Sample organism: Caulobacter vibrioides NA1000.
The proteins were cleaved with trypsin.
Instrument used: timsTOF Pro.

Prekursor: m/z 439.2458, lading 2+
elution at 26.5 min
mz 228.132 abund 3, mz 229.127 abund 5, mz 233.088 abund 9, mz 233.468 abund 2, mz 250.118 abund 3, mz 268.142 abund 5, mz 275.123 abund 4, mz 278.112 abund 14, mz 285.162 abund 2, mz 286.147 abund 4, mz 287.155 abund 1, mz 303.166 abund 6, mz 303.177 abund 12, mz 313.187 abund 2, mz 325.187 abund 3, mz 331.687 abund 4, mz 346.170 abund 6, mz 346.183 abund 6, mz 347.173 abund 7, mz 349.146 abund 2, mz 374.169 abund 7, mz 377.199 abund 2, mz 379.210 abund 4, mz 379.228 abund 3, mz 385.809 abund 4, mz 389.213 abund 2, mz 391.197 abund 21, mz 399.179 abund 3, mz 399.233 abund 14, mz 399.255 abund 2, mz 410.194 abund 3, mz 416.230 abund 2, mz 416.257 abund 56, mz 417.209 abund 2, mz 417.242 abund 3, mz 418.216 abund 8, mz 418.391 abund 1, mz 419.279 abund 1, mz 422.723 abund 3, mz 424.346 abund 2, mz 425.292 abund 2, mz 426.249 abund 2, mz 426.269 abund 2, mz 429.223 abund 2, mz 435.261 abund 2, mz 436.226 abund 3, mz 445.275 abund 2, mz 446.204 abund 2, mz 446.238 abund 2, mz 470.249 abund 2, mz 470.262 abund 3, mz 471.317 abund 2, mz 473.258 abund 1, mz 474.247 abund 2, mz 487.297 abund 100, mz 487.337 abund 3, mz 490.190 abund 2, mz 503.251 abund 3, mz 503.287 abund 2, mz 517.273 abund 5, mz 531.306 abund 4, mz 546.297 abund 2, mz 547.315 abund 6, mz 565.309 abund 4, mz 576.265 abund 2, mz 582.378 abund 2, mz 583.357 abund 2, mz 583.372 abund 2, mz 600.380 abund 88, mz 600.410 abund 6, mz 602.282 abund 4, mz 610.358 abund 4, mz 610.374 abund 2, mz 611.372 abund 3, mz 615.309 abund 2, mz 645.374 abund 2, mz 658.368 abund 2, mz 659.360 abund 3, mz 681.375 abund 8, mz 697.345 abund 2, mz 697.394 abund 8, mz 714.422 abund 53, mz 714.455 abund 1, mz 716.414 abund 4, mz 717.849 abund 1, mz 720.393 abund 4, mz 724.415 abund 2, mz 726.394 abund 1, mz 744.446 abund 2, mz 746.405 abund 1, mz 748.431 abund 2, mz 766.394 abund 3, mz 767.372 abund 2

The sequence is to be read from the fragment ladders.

With a charge of 2+, the precursor at m/z 439.2458 amounts to 876.477 Da as a neutral molecule.

y ladder from the C-terminus, baseline water + proton = 19.018:
y(n) 303.177: +284.159 = a gap (could be Q + R, in either order)
y(n) 416.257: +113.080 = L/I
y(n) 487.297: +71.040 = A
y(n) 600.380: +113.083 = L/I
y(n) 714.422: +114.042 = N
Mass difference, last y ion to MH+: 163.06 = Y

In the b series, reading runs from the N-terminus and begins at a proton (1.007):
b2 278.112: +277.105 = a gap (could be N + Y, in either order)
b3 391.197: +113.085 = L/I

Together the steps give YNLAL{284.159}, with each open stretch written as its mass. L = Leu or Ile.

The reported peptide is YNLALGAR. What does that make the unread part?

284.159: GAR, 284.160 by calculation
Peptide mass: 876.482 Da (calculated).

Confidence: 0.99
Peak labels: 487.297 -> y5, 600.380 -> y6, 416.257 -> y4, 714.422 -> y7, 391.197 -> b3, 278.112 -> b2, 399.233 -> y4-NH3, 303.177 -> y3, 697.394 -> y7-NH3, 374.169 -> b3-NH3, 229.127 -> y2-NH3, 286.147 -> y3-NH3, 250.118 -> a2, 228.132 -> internal NL, 313.187 -> internal ALGA, 615.309 -> b6-NH3, 583.357 -> y6-NH3